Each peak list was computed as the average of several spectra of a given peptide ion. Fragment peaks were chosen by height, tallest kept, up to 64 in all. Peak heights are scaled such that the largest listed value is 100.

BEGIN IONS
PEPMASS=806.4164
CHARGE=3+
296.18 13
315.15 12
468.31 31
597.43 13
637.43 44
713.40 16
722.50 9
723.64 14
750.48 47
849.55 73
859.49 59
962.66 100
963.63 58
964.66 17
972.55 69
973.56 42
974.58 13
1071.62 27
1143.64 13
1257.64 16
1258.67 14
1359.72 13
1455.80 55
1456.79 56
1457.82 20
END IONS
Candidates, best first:
1. RDDHLLVLPTDAVLFEDSSFK, probability 0.90
Modified residues: none; Monoisotopic mass: 2416.2274 Da; Matched intensity: 86%; Cleavages seen: 9 of 20
Matched peaks: 468.31 [y4], 859.49 [y7], 972.55 [y8], 1071.62 [y9], 1257.64 [y11], 1455.80 [y13], 637.43 [b5], 750.48 [b6], 849.55 [b7], 962.66 [b8], 723.64 [b13^2], 1143.64 [b10-NH3], 722.50 [a6], 963.63 [b8 13C], 973.56 [y8 13C], 1258.67 [y11 13C], 1456.79 [y13 13C]

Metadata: Species sampled: Zea mays. The data were collected using HCD fragmentation. The fragment scans are low resolution (about ±0.5 m/z).